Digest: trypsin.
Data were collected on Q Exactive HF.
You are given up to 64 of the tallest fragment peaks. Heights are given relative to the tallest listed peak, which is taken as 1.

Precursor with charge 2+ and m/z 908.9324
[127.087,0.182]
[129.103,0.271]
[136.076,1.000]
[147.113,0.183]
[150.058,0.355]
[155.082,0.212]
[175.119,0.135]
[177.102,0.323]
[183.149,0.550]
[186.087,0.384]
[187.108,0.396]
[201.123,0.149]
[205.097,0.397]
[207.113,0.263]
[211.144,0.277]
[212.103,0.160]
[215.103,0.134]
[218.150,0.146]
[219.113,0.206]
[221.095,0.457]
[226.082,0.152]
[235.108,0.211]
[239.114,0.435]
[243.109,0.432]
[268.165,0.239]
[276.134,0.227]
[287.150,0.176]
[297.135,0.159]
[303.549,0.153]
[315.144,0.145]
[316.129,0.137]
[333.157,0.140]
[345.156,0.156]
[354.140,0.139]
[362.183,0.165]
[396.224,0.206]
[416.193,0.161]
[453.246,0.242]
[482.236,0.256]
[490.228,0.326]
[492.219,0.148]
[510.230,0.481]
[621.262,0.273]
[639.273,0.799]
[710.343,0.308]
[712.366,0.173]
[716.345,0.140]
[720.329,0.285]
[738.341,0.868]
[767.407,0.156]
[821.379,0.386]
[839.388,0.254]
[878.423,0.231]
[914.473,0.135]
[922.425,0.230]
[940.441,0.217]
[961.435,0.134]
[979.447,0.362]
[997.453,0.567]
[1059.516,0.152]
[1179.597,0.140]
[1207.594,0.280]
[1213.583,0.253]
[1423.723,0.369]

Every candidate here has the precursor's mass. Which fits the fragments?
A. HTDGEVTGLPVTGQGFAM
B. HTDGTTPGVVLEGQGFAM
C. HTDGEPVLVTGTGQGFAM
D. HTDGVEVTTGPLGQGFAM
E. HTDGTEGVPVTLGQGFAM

Candidate D. Ion types: b and y; matched: 6 for A, 5 for B, 5 for C, 11 for D and 5 for E.

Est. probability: 99%
Interpreted peaks:
150.06  y1+
221.10  y2+
239.11  b2+
354.14  b3+
510.23  b5+
639.27  b6+
738.34  b7+
839.39  b8+
940.44  b9+
997.45  b10+
1207.59  b12+
492.22  b5-H2O+
621.26  b6-H2O+
720.33  b7-H2O+
821.38  b8-H2O+
922.43  b9-H2O+
979.45  b10-H2O+
490.23  b10-H2O++
716.35  b15-H2O++
482.24  a5+
710.34  a7+
1179.60  a12+
127.09  internal GP-CO
155.08  internal GP
177.10  internal GF-CO
183.15  internal PL-CO
186.09  internal GQ
201.12  internal VT
205.10  internal GF
211.14  internal PL
219.11  internal FA
243.11  internal GQG
268.17  internal GPL
276.13  internal GFA
333.16  internal QGF
396.22  internal PLGQ
453.25  internal PLGQG